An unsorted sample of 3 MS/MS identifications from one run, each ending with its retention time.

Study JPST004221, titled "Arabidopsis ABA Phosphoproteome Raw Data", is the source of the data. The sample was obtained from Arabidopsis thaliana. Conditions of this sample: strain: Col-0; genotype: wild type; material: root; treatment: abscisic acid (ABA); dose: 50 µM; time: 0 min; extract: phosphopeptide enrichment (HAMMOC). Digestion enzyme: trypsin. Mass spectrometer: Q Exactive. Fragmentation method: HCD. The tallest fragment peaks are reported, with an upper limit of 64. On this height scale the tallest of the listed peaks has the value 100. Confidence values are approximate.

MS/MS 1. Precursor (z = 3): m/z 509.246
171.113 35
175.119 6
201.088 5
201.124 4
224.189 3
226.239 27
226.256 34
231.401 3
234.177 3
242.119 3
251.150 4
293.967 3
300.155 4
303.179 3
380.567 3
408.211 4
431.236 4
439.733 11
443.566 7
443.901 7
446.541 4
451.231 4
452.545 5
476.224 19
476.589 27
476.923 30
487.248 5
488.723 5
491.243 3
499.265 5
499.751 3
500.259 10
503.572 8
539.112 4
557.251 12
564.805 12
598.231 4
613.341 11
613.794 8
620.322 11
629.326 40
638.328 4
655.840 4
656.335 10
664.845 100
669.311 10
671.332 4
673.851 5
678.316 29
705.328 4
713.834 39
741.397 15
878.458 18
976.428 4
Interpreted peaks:
175.119 y1 +R
303.179 y2 +Q
431.236 y3 +Q
598.231 y4 +S(+79.97)
976.428 y7 +HQL
488.723 y7 2+
557.251 y8 2+ +H
613.794 y9 2+ +L
678.316 y10 2+ +E
452.545 y10 3+
713.834 y11 2+ +A
476.224 y11 3+
171.113 b2 +VA
300.155 b3 +E
408.211 b7 2+
500.259 y4-H3PO4
613.341 y5-H3PO4
741.397 y6-H3PO4
878.458 y7-H3PO4
439.733 y7-H3PO4 2+
564.805 y9-H3PO4 2+
629.326 y10-H3PO4 2+
669.311 y10-H2O 2+
664.845 y11-H3PO4 2+
499.265 b9-H3PO4 2+
476.589 precursor-H3PO4 3+
503.572 precursor-NH3 3+
201.088 internal-AE
251.150 internal-LH
451.231 internal-AELH
476.923 precursor-H3PO4 3+ M+1
Assignment: VAELHHQLS(+79.97)QQR
Confidence: high, 99%
RT (min): 24.6

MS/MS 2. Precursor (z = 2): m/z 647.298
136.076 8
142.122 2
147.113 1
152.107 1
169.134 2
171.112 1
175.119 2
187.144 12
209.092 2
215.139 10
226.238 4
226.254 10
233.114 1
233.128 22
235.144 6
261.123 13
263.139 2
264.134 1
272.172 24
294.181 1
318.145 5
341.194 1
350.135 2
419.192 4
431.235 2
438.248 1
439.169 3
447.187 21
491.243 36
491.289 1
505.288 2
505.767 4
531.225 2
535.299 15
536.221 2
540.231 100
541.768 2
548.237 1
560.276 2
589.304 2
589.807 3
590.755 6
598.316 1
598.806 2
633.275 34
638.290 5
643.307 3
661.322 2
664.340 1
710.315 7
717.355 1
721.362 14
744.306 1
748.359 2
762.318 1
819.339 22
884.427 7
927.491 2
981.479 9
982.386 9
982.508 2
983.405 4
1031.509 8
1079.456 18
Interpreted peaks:
175.119 y1 +R
272.172 y2 +P
439.169 y3 +S(+79.97)
536.221 y4 +P
633.275 y5 +P
762.318 y6 +E
819.339 y7 +G
1079.456 y9 +PY
540.231 y9 2+
590.755 y10 2+ +T
215.139 b2 +LT
661.322 b6
341.194 y3-H3PO4
438.248 y4-H3PO4
535.299 y5-H3PO4
664.340 y6-H3PO4
744.306 y6-H2O
721.362 y7-H3PO4
884.427 y8-H3PO4
981.479 y9-H3PO4
491.243 y9-H3PO4 2+
531.225 y9-H2O 2+
541.768 y10-H3PO4 2+
294.181 b3-H2O
643.307 b6-H2O
187.144 a2
638.290 precursor-H2O 2+
233.128 internal-PY-CO
261.123 internal-PY
318.145 internal-PYG
350.135 internal-YGE
419.192 internal-TPYG
447.187 internal-PYGE
136.076 imm. Y
Assignment: LTPYGEPPS(+79.97)PR
Confidence: high, 99%
RT (min): 48.1

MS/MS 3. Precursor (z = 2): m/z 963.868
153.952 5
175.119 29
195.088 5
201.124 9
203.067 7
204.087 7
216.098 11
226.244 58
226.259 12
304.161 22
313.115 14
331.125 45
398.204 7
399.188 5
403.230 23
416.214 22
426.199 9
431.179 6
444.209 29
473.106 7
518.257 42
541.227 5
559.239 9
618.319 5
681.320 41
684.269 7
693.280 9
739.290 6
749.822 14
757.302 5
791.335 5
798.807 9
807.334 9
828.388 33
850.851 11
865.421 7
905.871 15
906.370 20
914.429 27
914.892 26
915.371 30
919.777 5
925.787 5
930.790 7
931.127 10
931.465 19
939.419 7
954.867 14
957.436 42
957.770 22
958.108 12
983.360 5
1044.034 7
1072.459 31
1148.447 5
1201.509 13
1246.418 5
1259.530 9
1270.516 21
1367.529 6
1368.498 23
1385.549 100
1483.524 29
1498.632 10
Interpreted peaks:
175.119 y1 +R
304.161 y2 +E
403.230 y3 +V
518.257 y4 +D
681.320 y5 +Y
828.388 y6 +F
957.436 y7 +E
1072.459 y8 +D
1201.509 y9 +E
1368.498 y10 +S(+79.97)
1483.524 y11 +D
798.807 y12 2+ +I
216.098 b3 +GAS
331.125 b4 +D
444.209 b5 +I
559.239 b6 +D
1246.418 b11
939.419 y7-H2O
1270.516 y10-H3PO4
1385.549 y11-H3PO4
693.280 y11-H3PO4 2+
1498.632 y12-H3PO4
749.822 y12-H3PO4 2+
807.334 y13-H3PO4 2+
850.851 y14-H3PO4 2+
313.115 b4-H2O
426.199 b5-H2O
541.227 b6-H2O
757.302 b8-H3PO4
1148.447 b11-H3PO4
416.214 a5
954.867 precursor-H2O 2+
203.067 internal-SD
431.179 internal-SDID
Assignment: GASDIDS(+79.97)EDEFYDVER
Confidence: high, 99%
RT (min): 75.3